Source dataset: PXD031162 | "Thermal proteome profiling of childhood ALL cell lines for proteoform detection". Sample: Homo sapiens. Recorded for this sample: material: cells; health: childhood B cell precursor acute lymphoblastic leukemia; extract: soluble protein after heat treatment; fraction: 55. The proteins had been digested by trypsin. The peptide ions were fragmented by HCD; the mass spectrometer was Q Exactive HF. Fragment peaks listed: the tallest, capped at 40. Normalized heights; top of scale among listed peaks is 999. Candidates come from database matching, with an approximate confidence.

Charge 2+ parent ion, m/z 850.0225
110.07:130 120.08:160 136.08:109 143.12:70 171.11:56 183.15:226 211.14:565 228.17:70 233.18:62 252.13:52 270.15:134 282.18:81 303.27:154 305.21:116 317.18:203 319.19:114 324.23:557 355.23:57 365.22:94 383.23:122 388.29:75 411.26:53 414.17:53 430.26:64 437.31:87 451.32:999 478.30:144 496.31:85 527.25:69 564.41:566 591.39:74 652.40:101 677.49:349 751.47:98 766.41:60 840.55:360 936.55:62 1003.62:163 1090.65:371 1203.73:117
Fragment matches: 451.32 -> y1 +K(+304.21) | 564.41 -> y2 +I | 677.49 -> y3 +L | 840.55 -> y4 +Y | 1003.62 -> y5 +Y | 1090.65 -> y6 +S | 1203.73 -> y7 +L | 270.15 -> b3 +TAP | 383.23 -> b4 +L | 496.31 -> b5 +L | 252.13 -> b3-H2O | 365.22 -> b4-H2O | 478.30 -> b5-H2O | 591.39 -> b6-H2O | 355.23 -> a4 | 183.15 -> internal PL-CO | 211.14 -> internal PL | 282.18 -> internal APL | 324.23 -> internal PLL | 414.17 -> internal SYY | 437.31 -> internal PLLL | 527.25 -> internal LSYY | 136.08 -> immonium Y | 305.21 -> intact tag
First choice: TAPLLLSYYLIK(+304.21)
Est. probability: 0.99
Formula: C77[13C]7H136N14[15N]2O20; Precursor error: +0.7 ppm; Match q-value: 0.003; From protein: Nuclear pore complex protein Nup160 (NUP160, Q12769); Organism: Homo sapiens; Measured neutral mass: 1698.030 Da